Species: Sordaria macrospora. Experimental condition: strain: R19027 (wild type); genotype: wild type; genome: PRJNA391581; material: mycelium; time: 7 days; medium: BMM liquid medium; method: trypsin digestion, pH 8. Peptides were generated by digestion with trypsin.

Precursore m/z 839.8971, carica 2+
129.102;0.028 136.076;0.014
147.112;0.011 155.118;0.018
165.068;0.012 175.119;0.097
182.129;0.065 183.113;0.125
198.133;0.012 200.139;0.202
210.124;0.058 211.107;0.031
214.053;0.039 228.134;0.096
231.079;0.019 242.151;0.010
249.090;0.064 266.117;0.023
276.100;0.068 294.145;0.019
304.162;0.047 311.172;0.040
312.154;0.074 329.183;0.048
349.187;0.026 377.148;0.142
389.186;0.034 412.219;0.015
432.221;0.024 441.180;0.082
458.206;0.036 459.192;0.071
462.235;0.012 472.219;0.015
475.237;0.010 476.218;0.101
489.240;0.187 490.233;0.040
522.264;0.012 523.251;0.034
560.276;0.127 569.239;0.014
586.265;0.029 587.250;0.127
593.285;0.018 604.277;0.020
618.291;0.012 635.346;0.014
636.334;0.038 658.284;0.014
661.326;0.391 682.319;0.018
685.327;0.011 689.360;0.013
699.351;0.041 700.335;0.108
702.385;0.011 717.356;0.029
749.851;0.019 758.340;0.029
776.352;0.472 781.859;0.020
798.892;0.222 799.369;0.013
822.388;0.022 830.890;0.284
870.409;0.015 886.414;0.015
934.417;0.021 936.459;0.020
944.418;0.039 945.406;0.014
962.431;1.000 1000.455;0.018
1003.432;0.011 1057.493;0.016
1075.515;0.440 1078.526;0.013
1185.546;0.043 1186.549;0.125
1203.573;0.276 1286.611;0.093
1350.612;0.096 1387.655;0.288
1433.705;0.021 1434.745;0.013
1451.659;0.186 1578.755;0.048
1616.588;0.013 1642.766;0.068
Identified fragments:
- y1 +R, 175.12
- y2 +E, 304.16
- y3 +Q, 432.22
- y4 +G, 489.24
- y5 +A, 560.28
- y6 +T, 661.33
- y7 +D, 776.35
- y8 +W, 962.43
- y9 +L, 1075.52
- y10 +Q, 1203.57
- y11 +M(+15.99), 1350.61
- y12 +T, 1451.66
- b2 +QV, 228.13
- b3 +T, 329.18
- b4 +M(+15.99), 476.22
- b5 +Q, 604.28
- b6 +L, 717.36
- y4-NH3, 472.22
- y7-H2O, 758.34
- y8-H2O, 944.42
- y8-NH3, 945.41
- y9-H2O, 1057.49
- y10-NH3, 1186.55
- y10-H2O²⁺, 593.29
- y11-CH4SO, 1286.61
- y12-CH4SO, 1387.66
- b2-H2O, 210.12
- b2-NH3, 211.11
- b3-H2O, 311.17
- b3-NH3, 312.15
- b4-CH4SO, 412.22
- b4-H2O, 458.21
- b4-NH3, 459.19
- b5-H2O, 586.27
- b5-NH3, 587.25
- b6-H2O, 699.35
- b6-NH3, 700.34
- b7-NH3, 886.41
- b8-H2O, 1000.46
- a2, 200.14
- a6, 689.36
- p-H2O²⁺, 830.89
- internal-TM(+15.99)-H2O, 231.08
- internal-QL, 242.15
- internal-TM(+15.99), 249.09
- internal-M(+15.99)Q, 276.10
- internal-TM(+15.99)Q, 377.15
- internal-M(+15.99)QL, 389.19
- internal-TM(+15.99)QL, 490.23
Likeliest peptide: QVTM(+15.99)QLWDTAGQER [very strong, 99%]
Modifications: oxidation on M4; Elemental formula: C70H111N21O25S; Cleavages seen: 12 of 13; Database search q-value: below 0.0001; Source protein: Uncharacterized protein (SMACR_02569, A0A8S8ZWY1); Organism: Sordaria macrospora